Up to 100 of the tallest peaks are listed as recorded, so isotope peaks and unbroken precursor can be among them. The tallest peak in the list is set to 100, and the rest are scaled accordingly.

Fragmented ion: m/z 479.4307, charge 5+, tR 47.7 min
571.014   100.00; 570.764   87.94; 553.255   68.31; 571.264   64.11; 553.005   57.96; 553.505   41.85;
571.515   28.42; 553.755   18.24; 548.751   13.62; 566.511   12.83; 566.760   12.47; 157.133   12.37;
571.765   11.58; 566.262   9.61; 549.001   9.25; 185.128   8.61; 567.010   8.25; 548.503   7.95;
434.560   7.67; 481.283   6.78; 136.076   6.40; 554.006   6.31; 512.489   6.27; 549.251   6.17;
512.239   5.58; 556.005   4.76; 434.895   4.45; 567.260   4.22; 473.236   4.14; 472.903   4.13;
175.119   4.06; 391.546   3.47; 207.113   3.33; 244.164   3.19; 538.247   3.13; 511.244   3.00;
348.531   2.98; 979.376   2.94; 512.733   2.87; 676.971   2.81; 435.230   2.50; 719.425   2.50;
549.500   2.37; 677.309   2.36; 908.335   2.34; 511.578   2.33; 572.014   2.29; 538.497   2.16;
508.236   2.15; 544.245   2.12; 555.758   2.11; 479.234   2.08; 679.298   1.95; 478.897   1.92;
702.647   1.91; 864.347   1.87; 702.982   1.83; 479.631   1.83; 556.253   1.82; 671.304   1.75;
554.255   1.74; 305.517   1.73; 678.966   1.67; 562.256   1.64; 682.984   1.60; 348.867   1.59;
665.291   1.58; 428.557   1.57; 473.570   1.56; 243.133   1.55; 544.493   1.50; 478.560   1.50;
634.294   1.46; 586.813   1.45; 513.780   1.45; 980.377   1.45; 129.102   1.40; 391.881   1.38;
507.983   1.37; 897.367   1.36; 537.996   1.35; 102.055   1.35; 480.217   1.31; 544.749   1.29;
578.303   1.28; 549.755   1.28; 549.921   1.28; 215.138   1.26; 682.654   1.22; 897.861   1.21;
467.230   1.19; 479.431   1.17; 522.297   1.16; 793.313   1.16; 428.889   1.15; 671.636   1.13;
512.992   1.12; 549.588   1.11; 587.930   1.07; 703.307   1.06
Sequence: IAYQRN[Deamidated]DDDEEEAARERRR
Probability: 50%
Runners-up: IAYQ[Deamidated]RNDDDEEEAARERRR (confidence 35%); other (confidence 15%)
Source protein: Caldesmon (CALD1, Q05682) | Organism: Homo sapiens | Observed mass: 2392.117 Da
Peak annotations for the leading candidate:
a2 157.133
b2 185.128
y10³⁺ 434.560
Imm-Y 136.076
y10³⁺ iso1 434.895
y11³⁺ iso1 473.236
y11³⁺ 472.903
y1 175.119
y9³⁺ 391.546
y3²⁺ 244.164
y12³⁺ 511.244
y8³⁺ 348.531
y10³⁺ iso2 435.230
y12³⁺ iso1 511.578
precursor⁵⁺ iso1 479.631
y7³⁺ 305.517
y16³⁺ iso1 682.984
y8³⁺ iso1 348.867
y11³⁺ iso2 473.570
y9²⁺ 586.813
y8-NH3²⁺ 513.780
y9³⁺ iso1 391.881
Imm-E 102.055
y9-NH3²⁺ 578.303
y16³⁺ 682.654
precursor⁵⁺ 479.431
y8²⁺ 522.297
y14³⁺ 587.930

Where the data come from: The sample material stems from Homo sapiens. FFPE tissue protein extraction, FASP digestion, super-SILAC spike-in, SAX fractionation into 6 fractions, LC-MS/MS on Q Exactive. Sample conditions: material: FFPE prostate tissue; extract: whole cell protein extract; method: super-SILAC spike-in, SAX fractionation, Q Exactive. The proteins underwent trypsin digestion. Fragmentation method: HCD.